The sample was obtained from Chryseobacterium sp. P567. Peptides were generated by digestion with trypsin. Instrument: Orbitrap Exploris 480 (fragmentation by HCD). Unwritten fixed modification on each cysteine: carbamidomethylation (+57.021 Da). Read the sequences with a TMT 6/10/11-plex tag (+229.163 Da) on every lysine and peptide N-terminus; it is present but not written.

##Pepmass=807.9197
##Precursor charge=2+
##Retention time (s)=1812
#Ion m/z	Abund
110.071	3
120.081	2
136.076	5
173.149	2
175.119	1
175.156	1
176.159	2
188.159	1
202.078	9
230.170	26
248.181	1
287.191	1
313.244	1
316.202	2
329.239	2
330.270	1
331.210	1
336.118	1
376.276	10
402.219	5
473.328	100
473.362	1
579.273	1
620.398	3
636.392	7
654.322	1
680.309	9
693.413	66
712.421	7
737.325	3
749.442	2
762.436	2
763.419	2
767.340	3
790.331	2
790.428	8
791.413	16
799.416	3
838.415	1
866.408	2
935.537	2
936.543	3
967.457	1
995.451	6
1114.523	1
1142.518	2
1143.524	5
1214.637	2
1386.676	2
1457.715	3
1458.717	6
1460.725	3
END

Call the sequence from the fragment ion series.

Charge 2+ and m/z 807.9197 put the neutral mass of the precursor at 1613.825 Da.

y series, read from the C-terminus, starting from water plus a proton (19.018):
y1 376.276: +357.258 = K(+229.16)
y2 473.328: +97.052 = P
y3 620.398: +147.070 = F
y4 749.442: +129.044 = E
y 935.537: +186.095 = a gap that fits W, or S + V (order open)
Final y -> MH+: 679.30 = an unassigned stretch

Take a proton (1.007) as the start and read the b series from the N-terminus:
b1 287.191: +286.184 = G with the terminal +229.16
b2 402.219: +115.028 = D
b4 680.309: +278.090 = a gap that fits D + Y, or F + M, or M + M(+15.99) (order open)
b5 767.340: +87.031 = S
b6 866.408: +99.068 = V
b7 995.451: +129.043 = E
b8 1142.518: +147.067 = F
Gap from the last b ion to MH+ - H2O: 454.30 = a gap that fits K(+229.16) + P (order open)

Combined: GD[278.090 Da]SVEFPK. These steps give only the mass of each gap.

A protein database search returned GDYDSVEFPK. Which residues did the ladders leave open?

The gap of 278.090 is YD, calculated 278.090.
Whole peptide: calculated 1613.834 Da, measured 1613.825.

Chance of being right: 0.90
Interpreted peaks: 376.276 (y1 +K) | 473.328 (y2 +P) | 620.398 (y3 +F) | 749.442 (y4 +E) | 935.537 (y6 +SV) | 287.191 (b1 +G) | 402.219 (b2 +D) | 680.309 (b4 +YD) | 767.340 (b5 +S) | 866.408 (b6 +V) | 995.451 (b7 +E) | 1142.518 (b8 +F) | 838.415 (a6) | 967.457 (a7) | 1114.523 (a8) | 799.416 (precursor-NH3²⁺) | 120.081 (immonium F) | 136.076 (immonium Y) | 230.170 (whole tag)